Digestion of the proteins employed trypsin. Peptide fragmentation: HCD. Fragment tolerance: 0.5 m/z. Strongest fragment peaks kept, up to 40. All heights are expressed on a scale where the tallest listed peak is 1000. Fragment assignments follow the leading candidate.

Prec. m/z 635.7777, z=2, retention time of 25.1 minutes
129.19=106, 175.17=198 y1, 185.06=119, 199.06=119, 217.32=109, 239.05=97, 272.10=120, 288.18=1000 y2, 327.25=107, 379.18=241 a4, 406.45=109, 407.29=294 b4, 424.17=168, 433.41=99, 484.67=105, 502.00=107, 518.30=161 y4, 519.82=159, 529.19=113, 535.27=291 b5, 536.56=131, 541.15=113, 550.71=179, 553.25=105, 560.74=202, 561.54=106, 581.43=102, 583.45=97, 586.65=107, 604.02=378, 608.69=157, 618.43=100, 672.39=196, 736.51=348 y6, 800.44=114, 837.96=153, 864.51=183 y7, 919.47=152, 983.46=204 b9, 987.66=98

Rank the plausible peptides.
[Gln->pyro-Glu]-QGTHQAM[Oxidation]DDIR, 99%

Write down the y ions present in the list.
y1, y2, y4, y6 and y7.

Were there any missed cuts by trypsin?
Zero.